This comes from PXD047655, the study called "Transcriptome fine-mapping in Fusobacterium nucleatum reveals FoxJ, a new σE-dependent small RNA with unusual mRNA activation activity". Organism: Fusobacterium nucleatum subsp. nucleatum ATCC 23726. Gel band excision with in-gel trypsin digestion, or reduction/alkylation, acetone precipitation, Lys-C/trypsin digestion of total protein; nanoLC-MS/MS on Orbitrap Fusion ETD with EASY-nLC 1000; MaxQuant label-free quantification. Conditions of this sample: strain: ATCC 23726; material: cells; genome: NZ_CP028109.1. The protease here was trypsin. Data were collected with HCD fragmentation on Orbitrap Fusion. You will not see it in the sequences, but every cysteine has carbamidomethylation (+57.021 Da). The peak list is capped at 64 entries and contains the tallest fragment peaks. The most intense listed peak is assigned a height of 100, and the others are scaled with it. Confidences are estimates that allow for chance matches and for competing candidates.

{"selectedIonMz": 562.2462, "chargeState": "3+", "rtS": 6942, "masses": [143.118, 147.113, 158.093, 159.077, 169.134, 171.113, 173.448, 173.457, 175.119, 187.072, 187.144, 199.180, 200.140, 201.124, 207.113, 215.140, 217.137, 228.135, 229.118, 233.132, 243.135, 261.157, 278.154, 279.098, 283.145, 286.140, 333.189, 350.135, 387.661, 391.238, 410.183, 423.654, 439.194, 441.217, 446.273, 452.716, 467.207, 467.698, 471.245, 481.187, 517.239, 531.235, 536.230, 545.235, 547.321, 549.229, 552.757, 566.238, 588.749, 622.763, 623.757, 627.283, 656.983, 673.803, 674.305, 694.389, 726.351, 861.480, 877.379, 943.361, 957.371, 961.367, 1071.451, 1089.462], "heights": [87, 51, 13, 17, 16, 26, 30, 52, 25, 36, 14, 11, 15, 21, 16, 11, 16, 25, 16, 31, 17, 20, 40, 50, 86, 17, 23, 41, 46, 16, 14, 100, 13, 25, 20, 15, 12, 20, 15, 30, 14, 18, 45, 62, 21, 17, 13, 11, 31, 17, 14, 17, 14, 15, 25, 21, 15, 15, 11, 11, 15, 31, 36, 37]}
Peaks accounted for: no assignments
Sequence: no peptide assigned
Observed mass: 1683.717 Da